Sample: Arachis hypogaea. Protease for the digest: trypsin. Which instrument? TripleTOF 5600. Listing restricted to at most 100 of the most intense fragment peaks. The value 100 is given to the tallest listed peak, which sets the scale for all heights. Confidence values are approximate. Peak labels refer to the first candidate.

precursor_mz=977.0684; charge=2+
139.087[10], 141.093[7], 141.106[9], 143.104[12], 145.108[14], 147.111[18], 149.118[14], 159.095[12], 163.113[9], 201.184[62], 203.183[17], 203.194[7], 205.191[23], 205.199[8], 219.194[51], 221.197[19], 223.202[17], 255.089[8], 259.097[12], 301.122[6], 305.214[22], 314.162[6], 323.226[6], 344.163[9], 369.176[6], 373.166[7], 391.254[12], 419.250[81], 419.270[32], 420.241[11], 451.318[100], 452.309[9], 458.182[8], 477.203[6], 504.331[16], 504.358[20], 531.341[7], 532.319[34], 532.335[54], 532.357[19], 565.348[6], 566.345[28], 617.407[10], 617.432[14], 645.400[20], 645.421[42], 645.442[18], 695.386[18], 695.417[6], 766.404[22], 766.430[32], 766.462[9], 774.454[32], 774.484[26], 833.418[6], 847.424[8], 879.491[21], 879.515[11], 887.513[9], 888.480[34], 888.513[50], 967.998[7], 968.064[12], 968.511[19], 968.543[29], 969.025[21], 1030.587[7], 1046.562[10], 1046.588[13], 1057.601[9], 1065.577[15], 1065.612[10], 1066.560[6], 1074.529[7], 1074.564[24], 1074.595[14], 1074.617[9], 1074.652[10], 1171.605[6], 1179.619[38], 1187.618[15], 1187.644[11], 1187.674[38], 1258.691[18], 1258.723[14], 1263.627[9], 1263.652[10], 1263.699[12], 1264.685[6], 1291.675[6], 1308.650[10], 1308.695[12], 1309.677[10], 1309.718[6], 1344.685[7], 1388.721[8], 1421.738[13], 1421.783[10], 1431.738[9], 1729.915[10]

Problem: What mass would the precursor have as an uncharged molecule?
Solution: 1952.122 Da [(m/z − 1.00728) × 2].

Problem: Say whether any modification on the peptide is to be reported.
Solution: Yes - an iTRAQ 8-plex tag on the N-terminus and an iTRAQ 8-plex tag on K11.

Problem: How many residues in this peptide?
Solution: 11 residues long.

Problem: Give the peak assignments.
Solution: [(451.318, "y1+ +K[iTRAQ8plex]"), (566.345, "y2+ +D"), (695.386, "y3+ +E"), (766.430, "y4+ +A"), (879.515, "y5+ +L"), (1065.577, "y6+ +W"), (1179.619, "y7+ +N"), (1308.695, "y8+ +E"), (1421.738, "y9+ +L"), (419.250, "b1+ +[iTRAQ8plex]-N"), (532.335, "b2+ +L"), (645.421, "b3+ +L"), (774.454, "b4+ +E"), (888.513, "b5+ +N"), (1074.595, "b6+ +W"), (1187.674, "b7+ +L"), (1258.723, "b8+ +A"), (391.254, "a1+"), (617.432, "a3+"), (1046.588, "a6+"), (968.543, "precursor-NH3++"), (305.214, "tag ion")]

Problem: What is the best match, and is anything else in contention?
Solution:
1. [iTRAQ8plex]-NLLENWLAEDK[iTRAQ8plex], probability 99%

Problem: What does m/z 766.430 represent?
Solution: m/z 766.430 is labelled y4+, which refers to the last 4 residues (AEDK), charge 1+.

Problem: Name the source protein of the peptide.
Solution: Clathrin heavy chain (Ahy_A07g031850, A0A445C5B9), residues 459 to 469 (shared; other genes: 6).